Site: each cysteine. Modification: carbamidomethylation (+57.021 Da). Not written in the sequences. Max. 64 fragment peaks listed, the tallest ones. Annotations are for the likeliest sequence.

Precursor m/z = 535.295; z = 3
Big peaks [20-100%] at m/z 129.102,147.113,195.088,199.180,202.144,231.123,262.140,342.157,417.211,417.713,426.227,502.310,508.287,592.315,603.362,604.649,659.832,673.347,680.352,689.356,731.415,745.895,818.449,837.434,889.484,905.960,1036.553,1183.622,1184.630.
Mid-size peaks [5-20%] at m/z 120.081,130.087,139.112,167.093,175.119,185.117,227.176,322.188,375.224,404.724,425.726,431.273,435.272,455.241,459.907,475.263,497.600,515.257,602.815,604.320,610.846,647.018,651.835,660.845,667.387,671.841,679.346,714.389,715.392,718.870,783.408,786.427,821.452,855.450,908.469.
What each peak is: imm F 120.08 | y1-H2O 129.10 | y1-NH3 130.09 | y1 147.11 | a2 199.18 | b2 227.18 | int(GHF) 342.16 | y3 431.27 | int(IGHF) 455.24 | y12+++ 459.91 | y13+++ 497.60 | y4 502.31 | y10++ 592.32 | y5 603.36 | y11-H2O++ 651.84 | y11++ 660.85 | y12-H2O++ 680.35 | y12++ 689.36 | y6-NH3 714.39 | b6 715.39 | y6 731.42 | y13++ 745.90 | b7 786.43 | y7 818.45 | b8-H2O 855.45 | y8 889.48 | y9 1036.55 | y10 1183.62 | y10 isotope 1184.63
Candidate: IIGHFFASQTAQRK
P(correct): 99%
Modified residues: none
Chemical formula: C73H114N22O19
Matched intensity: 49%
Bond coverage: 12 of 13
Protein match: Insulin-like growth factor 2 mRNA-binding protein 2 (IGF2BP2, Q9Y6M1)
Location: 561-574
Protein's organism: Homo sapiens
Observed mass: 1602.863 Da
Order not shown by the fragments: Q12-R13

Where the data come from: Derived from Homo sapiens. Sample conditions: strain: U2OS; treatment: hydroxyurea; time: 2 h; extract: His10-SUMO-2 conjugate purification (denaturing). The digesting enzyme was trypsin. Acquired with HCD fragmentation.